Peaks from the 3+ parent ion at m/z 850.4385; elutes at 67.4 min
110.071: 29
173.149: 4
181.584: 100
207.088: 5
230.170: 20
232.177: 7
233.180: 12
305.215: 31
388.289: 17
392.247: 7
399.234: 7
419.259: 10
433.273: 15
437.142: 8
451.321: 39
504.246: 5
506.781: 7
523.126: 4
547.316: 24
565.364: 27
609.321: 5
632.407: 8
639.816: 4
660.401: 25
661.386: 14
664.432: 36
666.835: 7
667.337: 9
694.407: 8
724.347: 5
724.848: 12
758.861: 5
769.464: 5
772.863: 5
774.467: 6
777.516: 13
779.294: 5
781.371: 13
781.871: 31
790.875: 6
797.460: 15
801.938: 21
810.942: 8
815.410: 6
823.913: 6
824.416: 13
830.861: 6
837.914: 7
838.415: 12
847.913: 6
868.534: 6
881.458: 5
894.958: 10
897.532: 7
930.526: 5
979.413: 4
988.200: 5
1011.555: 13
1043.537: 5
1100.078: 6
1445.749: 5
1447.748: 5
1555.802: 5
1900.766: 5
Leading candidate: [TMTpro]-QNIHVDS[Phospho]HDDNLIVNK[TMTpro] 99%
Modified residues: a TMTpro tag on the N-terminus, phosphorylation on S7 and a TMTpro tag on K16; Precursor error: +0.2 ppm; Share of listed intensity explained: 45%; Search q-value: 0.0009; From protein: AP2 domain transcription factor, putative (PF3D7_0802100, Q8IAM1); Observed mass: 2548.294 Da
Fragment ions: imm. H = 110.071, whole tag = 305.215, b4²⁺ = 399.234, b1 = 433.273, y1 = 451.321, b2 = 547.316, y2 = 565.364, b8-H3PO4²⁺ = 609.321, a3 = 632.407, b3 = 660.401, y3 = 664.432, b9-H3PO4²⁺ = 666.835, b9-H3PO4²⁺ iso1 = 667.337, b10-H3PO4²⁺ = 724.347, a4 = 769.464, y4 = 777.516, b11-H3PO4²⁺ = 781.371, b4 = 797.460, b12-H3PO4²⁺ = 837.914, b12-H3PO4²⁺ iso1 = 838.415, b6 = 1011.555, y11-H3PO4 = 1555.802

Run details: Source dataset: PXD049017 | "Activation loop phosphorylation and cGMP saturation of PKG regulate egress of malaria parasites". Species: Plasmodium falciparum 3D7. Proteins were cut into peptides with trypsin. Data were collected with HCD fragmentation on Orbitrap Eclipse.